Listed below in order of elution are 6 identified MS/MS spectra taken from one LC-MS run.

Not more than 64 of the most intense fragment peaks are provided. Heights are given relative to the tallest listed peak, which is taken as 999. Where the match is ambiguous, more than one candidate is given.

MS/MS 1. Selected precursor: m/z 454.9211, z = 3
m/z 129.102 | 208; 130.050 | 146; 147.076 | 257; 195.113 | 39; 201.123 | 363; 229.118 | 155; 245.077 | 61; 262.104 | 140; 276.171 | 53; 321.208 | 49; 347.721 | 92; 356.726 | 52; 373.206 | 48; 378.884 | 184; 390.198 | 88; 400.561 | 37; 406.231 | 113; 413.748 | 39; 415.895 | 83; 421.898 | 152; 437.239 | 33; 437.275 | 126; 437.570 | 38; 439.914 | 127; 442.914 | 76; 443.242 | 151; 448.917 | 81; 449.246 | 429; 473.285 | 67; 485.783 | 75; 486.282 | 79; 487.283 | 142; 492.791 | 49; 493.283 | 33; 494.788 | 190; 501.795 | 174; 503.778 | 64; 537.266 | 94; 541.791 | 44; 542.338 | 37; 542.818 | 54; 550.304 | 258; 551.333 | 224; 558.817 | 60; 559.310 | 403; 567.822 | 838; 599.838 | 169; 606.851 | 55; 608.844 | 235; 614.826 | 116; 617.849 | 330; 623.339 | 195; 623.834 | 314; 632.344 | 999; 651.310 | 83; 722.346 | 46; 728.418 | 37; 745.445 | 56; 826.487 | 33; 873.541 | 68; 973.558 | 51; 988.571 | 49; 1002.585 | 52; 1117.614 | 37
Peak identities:
y1 +Q	147.076
y2 +D	262.104
y3 +K	390.198
y4 +F	537.266
y5 +N	651.310
y6 +A	722.346
y8 2+ +RK	503.778
y9 2+ +K	567.822
y9 3+	378.884
y10 2+ +E	632.344
y10 3+	421.898
b2 +VE	229.118
b5 2+ +KRK	321.208
b6 2+ +A	356.726
b7 +N	826.487
b7 2+	413.748
b8 +F	973.558
b8 2+	487.283
b9 2+ +K	551.333
b10 2+ +D	608.844
y1-NH3	130.050
y2-NH3	245.077
y9-NH3	1117.614
y9-H2O 2+	558.817
y9-NH3 2+	559.310
y10-H2O 2+	623.339
y10-NH3 2+	623.834
b6-H2O 2+	347.721
b9-NH3 2+	542.818
b10-H2O 2+	599.838
a2	201.123
prec-H2O 3+	448.917
prec-NH3 3+	449.246
internal-FK	276.171
internal-EKRK	542.338
Possible identities:
#1 VEKRKANFKDQ (99%)
Elemental formula: C59H99N19O18; Monoisotopic mass: 1361.7415 Da; Error: -0.1 ppm; Source protein: Enoyl-CoA hydratase, mitochondrial (ECHS1, P30084)

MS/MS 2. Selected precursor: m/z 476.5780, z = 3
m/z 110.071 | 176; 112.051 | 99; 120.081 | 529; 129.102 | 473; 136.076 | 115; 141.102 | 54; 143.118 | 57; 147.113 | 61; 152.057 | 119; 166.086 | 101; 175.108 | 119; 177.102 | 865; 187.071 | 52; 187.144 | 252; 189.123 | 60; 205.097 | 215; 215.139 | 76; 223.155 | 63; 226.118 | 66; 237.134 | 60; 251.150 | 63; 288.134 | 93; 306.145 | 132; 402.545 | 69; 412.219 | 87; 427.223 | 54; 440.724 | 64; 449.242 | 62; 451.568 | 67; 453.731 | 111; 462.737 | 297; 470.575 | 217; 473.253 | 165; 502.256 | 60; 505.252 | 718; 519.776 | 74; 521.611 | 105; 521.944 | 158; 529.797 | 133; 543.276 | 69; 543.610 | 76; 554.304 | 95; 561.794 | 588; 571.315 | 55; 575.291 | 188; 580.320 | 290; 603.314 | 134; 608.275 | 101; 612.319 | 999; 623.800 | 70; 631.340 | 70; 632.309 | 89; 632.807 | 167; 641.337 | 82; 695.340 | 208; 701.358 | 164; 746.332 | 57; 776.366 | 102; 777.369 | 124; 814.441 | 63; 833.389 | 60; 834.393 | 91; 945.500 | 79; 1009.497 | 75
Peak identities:
y1 +K	147.113
y6	695.340
y7 2+ +K	412.219
y9 +GE	1009.497
y9 2+	505.252
y10 2+ +L	561.794
y11 2+ +T	612.319
b2 +GF	205.097
b3 +T	306.145
y1-H2O	129.102
y6-CH4SO	631.340
y9-CH4SO	945.500
y9-CH4SO 2+	473.253
y10-CH4SO 2+	529.797
y11-CH4SO 2+	580.320
y11-H2O 2+	603.314
b3-H2O	288.134
b12-H2O 2+	632.309
a2	177.102
prec-H2O 3+	470.575
internal-GE	187.071
internal-TL-CO	187.144
internal-TL	215.139
F immonium	120.081
Possible identities:
#1 GFTLGEKGEKM(ox)SK (99%)
Elemental formula: C61H102N16O21S; Monoisotopic mass: 1426.7126 Da; Error: -0.3 ppm; Source protein: Isoleucine--tRNA ligase, mitochondrial (IARS2, Q9NSE4)

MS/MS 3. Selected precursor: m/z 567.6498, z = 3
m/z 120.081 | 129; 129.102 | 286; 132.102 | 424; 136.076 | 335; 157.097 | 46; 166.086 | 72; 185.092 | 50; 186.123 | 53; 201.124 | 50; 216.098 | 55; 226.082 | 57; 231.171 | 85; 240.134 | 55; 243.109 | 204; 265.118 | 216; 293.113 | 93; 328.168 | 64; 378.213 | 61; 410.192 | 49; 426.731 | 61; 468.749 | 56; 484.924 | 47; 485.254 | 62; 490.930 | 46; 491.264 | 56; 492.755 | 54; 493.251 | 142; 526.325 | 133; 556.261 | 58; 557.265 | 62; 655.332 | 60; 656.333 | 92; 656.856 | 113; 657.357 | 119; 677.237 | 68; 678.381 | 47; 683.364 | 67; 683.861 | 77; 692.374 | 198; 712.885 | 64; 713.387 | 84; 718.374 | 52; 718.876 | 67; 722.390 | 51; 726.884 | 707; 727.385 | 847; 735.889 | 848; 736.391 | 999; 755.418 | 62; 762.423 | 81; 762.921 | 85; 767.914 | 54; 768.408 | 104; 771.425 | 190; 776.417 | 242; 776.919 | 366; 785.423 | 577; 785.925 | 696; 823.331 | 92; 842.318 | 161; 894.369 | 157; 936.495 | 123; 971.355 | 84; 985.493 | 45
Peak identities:
y1 +I	132.102
y2 +V	231.171
b12 2+	656.856
b13 2+ +A	692.374
b14 2+ +S	735.889
b15 2+ +V	785.423
y10-H2O	985.493
b2-H2O	240.134
b13-H2O 2+	683.364
b13-NH3 2+	683.861
b14-H2O 2+	726.884
b15-H2O 2+	776.417
internal-VG-CO	129.102
internal-VG	157.097
F immonium	120.081
b12 2+ M+1	657.357
b14-H2O 2+ M+1	727.385
b14 2+ M+1	736.391
b15-H2O 2+ M+1	776.919
b15 2+ M+1	785.925
Possible identities:
#1 KEVGRKPPTFGDASVI (90%)
Elemental formula: C76H125N21O23; Monoisotopic mass: 1699.9257 Da; Error: +1.1 ppm; Source protein: ATP synthase F(1) complex subunit gamma, mitochondrial (ATP5F1C, P36542)

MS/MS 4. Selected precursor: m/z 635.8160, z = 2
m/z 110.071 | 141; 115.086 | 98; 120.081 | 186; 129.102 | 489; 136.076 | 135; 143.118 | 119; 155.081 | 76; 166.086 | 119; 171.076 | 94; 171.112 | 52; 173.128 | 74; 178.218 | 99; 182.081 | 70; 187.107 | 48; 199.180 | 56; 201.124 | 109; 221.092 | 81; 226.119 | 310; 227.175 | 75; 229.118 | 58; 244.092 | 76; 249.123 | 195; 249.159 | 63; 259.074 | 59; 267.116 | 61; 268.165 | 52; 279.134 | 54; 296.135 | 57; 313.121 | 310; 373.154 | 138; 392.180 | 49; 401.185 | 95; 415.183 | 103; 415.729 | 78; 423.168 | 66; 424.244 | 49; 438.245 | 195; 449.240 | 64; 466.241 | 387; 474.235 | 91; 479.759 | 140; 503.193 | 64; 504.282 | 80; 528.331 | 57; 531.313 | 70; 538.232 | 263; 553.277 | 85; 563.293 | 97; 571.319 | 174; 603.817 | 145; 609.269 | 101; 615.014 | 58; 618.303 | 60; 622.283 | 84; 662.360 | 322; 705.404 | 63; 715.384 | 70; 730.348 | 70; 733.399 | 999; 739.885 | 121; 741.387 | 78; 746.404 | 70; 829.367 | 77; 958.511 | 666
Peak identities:
y1 +F	166.086
y2 +M(ox)	313.121
y4 +PQ	538.232
y5 +A	609.269
b2 +GL	171.112
b5 +SAH	466.241
b6 +P	563.293
b7 +V	662.360
b8 +A	733.399
b9 2+ +P	415.729
b10 +Q	958.511
b10 2+	479.759
b11 2+ +M(ox)	553.277
y2-CH4SO	249.123
y3-H2O	423.168
y4-CH4SO	474.235
b8-H2O	715.384
a2	143.118
a5	438.245
a8	705.404
prec-CH4SO 2+	603.817
internal-LS-CO	173.128
internal-LS	201.124
internal-PQ	226.119
internal-PVA	268.165
internal-SAH	296.135
internal-PQM(ox)	373.154
H immonium	110.071
F immonium	120.081
Possible identities:
#1 GLSAHPVAPQM(ox)F (99%)
Elemental formula: C57H87N15O16S; Monoisotopic mass: 1269.6176 Da; Error: -0.1 ppm; Source protein: Sterol carrier protein 2 (SCP2, P22307)

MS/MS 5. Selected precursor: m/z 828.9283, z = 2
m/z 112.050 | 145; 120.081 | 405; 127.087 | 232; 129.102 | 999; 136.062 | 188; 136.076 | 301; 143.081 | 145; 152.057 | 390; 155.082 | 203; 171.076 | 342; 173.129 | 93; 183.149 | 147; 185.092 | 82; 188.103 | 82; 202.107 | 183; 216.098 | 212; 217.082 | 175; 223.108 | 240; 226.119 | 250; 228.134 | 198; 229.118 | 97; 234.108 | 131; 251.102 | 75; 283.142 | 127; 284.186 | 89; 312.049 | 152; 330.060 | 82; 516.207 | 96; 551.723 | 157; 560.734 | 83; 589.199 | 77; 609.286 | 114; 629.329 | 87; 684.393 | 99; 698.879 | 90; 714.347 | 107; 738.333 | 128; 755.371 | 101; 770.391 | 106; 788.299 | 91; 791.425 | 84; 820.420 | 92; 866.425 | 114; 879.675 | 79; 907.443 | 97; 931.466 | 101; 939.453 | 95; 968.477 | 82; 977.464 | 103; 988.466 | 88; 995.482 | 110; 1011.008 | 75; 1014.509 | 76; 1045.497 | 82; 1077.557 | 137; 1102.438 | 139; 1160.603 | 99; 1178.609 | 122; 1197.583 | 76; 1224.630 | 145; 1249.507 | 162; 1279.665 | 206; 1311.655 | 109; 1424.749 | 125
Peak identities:
y2 +NT	234.108
y7	791.425
b2 +SY	251.102
b5 +KTE	609.286
b6 +E	738.333
b7 +K	866.425
y2-H2O	216.098
y2-NH3	217.082
a2	223.108
prec-NH3 2+	820.420
F immonium	120.081
Y immonium	136.076
Possible identities:
#1 SYKTEEKPIFSLNT (90%)
Elemental formula: C75H117N17O25; Monoisotopic mass: 1655.8407 Da; Error: +0.8 ppm; Source protein: ATP synthase F(1) complex subunit gamma, mitochondrial (ATP5F1C, P36542)

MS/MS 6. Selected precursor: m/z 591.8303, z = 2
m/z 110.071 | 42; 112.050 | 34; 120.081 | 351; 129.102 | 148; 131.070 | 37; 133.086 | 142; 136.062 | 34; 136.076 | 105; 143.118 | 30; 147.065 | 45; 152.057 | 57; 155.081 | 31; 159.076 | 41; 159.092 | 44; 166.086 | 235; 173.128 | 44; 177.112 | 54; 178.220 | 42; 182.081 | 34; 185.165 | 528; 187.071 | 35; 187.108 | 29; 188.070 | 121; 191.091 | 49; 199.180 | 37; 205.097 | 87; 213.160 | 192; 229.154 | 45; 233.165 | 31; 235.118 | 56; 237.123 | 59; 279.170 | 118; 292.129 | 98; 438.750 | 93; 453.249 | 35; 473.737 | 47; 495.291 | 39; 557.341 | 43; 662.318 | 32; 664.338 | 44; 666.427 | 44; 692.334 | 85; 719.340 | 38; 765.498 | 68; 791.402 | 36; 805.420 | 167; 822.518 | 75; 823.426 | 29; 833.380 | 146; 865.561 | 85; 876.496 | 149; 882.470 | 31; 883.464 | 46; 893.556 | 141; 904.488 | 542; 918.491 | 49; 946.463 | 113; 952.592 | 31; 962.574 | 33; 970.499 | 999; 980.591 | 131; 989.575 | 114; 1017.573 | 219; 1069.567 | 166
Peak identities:
y1 +F	166.086
y2 +L	279.170
y7	883.464
y8 +S	970.499
y9 +V	1069.567
b2 +IV	213.160
b5 +STR	557.341
b8 +SPY	904.488
b9 +L	1017.573
a2	185.165
a8	876.496
a9	989.575
internal-VS	187.108
F immonium	120.081
Y immonium	136.076
Possible identities:
#1 IVSTRSPYLF (99%)
Elemental formula: C56H87N13O15; Monoisotopic mass: 1181.6445 Da; Error: +1.3 ppm; Source protein: Pleiotropic regulator 1 (PLRG1, O43660)

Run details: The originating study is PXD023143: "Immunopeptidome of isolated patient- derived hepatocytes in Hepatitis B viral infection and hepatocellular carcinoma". The sample was prepared from Homo sapiens. HLA-I immunoprecipitation from isolated hepatocytes; peptides eluted with 0.15% TFA, 10 kDa filtered, C18/HLB desalted; nanoLC (50 cm C18, 2 h gradient) on Orbitrap Fusion Lumos, positive mode, DDA with HCD fragmentation. Conditions of this sample: extract: HLA-I bound peptides (immunoprecipitation). Take into account that no protease digestion was applied to these peptides. The peptide ions were fragmented by HCD; the mass spectrometer was Orbitrap Fusion Lumos.